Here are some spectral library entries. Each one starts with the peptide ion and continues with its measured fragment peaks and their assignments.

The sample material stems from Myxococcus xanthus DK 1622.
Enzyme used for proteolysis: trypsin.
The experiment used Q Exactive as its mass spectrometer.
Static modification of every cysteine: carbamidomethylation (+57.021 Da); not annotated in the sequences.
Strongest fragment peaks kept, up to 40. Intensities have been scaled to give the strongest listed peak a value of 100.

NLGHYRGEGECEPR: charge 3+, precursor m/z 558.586
136.076/5 Y immonium|138.091/3|141.102/6|155.118/13|167.093/4 int(GH-CO)|175.119/10 y1|183.113/17|195.088/10 int(GH)|200.140/58 a2|211.108/6 b2-NH3|
228.135/13 b2|251.103/3|255.145/9 y2-NH3|272.172/71 y2|463.871/12 y11+++|471.198/4|482.878/12 y12+++|486.202/4|520.572/7 y13+++|523.901/10|
541.233/3|545.243/4 y9++|547.237/5|552.913/6 precursor-NH3+++|561.245/8 y4|626.772/25 y10++|631.765/4|695.302/26 y11++|715.300/6 y12-NH3++|723.812/100 y12++|
728.804/12|747.310/7 y6|780.352/6 y13++|785.346/18|886.385/3|933.365/6 y8|981.371/3|1147.462/4|1175.451/10|1235.501/3 y10-NH3
Assignment confidence: 0.99

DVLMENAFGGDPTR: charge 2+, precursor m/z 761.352
120.081/10 F immonium|127.087/24|131.118/20|136.076/11|159.077/13|169.134/10|175.119/22 y1|185.093/10|187.108/62 a2|215.103/97 b2|
217.137/15 int(LM-CO)|218.151/7|225.123/10|240.171/10|242.114/10|242.151/11|245.132/12 int(LM)|261.091/10 int(ME)|328.187/62 b3|343.160/11|
373.220/100 y3|453.210/7|471.222/9 y4-NH3|545.257/7|602.290/43 y6|749.358/47 y7|785.451/58|820.393/23 y8|932.523/28|934.436/41 y9|
1033.569/34|1046.458/8 y10-NH3|1063.479/52 y10|1104.603/12|1161.626/26|1194.523/41 y11|1255.606/11|1262.680/9|1280.599/17|1307.601/12 y12
Assignment confidence: 0.99

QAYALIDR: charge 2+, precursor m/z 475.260
70.066/24|72.082/33|74.061/9|83.061/7|84.045/17 Q-NH3 immonium|84.081/11|86.097/100 L/I immonium|101.071/11 a1|104.053/25|110.072/25|
120.081/30|129.102/16|136.076/80 Y immonium|147.113/9|154.098/25|155.082/14|157.134/8|159.077/16|172.108/14 a2|175.119/56 y1|
182.093/30 b2-H2O|187.072/8|187.145/10|200.103/10 b2|201.124/7|215.139/17|217.137/34|232.141/11|290.146/14 y2|346.140/21 b3-NH3|
403.230/26 y3|459.268/7|466.255/28 precursor-H2O++|516.314/32 y4|518.278/8|587.351/31 y5|589.335/8|704.357/21|735.379/9|750.415/31 y6
Assignment confidence: 0.99

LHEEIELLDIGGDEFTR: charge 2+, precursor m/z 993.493
166.061/21|175.119/11 y1|178.134/6|223.155/17 a2|234.124/25|239.114/6 int(HE-CO)|251.150/100 b2|267.109/11 int(HE)|362.183/5 b3-H2O|380.192/41 b3|
396.150/7 int(HEE)|423.234/6 y3|424.147/6|481.239/6 a4|509.236/47 b4|552.277/20 y4|594.327/9 a5|622.319/24 b5|638.281/7|723.363/5 a6|
724.324/7 y6|751.361/32 b6|781.347/35 y7|836.458/4|864.444/24 b7|894.431/43 y8|936.954/12 y16++|975.979/4|977.533/13 b8|1009.459/40 y9|
1092.557/12 b9|1122.542/35 y10|1205.635/5 b10|1235.625/30 y11|1346.650/6 y12-H2O|1364.670/43 y12|1477.757/20 y13|1606.798/24 y14|1717.815/6 y15-H2O|1735.838/43 y15
Assignment confidence: 0.99

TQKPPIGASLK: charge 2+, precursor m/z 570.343
84.045/7 Q-NH3 immonium|84.081/20 K-NH3 immonium|86.097/16 L/I immonium|101.071/4 Q immonium|110.071/8|119.082/45|129.102/83 y1-H2O|130.086/4 y1-NH3|133.043/5|136.076/10|
145.097/3|147.113/12 y1|175.119/11|186.088/4|195.076/18|197.129/3|202.119/5 a2|212.103/7 b2-H2O|213.087/6 b2-NH3|230.114/55 b2|
239.150/6|240.134/17|280.129/6|299.138/4|325.187/3|340.197/3 b3-H2O|391.741/10 y8++|436.256/5 int(PPIGA)|455.790/7 y9++|475.288/7 y5|
484.756/4|523.287/4 int(PPIGAS)|553.309/5|636.370/4|654.379/4|662.331/4|685.426/21 y7|764.465/9 y8-H2O|782.476/100 y8|910.572/18 y9
Assignment confidence: 0.99

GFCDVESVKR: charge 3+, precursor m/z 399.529
84.045/6 E-H2O immonium|84.082/8 K-NH3 immonium|86.097/13|102.055/7 E immonium|104.053/3|116.017/3|120.081/100 F immonium|129.102/13|130.087/3|133.043/29 C(cam) immonium|
139.050/3|147.113/4|157.061/3|175.119/19 y1|177.102/91 a2|185.056/9|187.108/14 int(SV)|201.123/7 int(VE-CO)|205.097/7 b2|215.103/4 int(DV)|
229.118/3 int(VE)|230.060/10|245.161/4 y4++|248.070/4 int(CD-CO)|276.065/27 int(CD)|300.677/5 y5-H2O++|303.213/6 y2|347.138/4|359.216/7 y6++|375.133/8 int(CDV)|
402.282/4 y3|416.730/8 y7++|487.740/4 y8-H2O++|488.230/6 y8-NH3++|489.315/24 y4|496.745/15 y8++|600.346/5 y5-H2O|618.357/30 y5|717.425/17 y6|832.451/8 y7
Assignment confidence: 0.99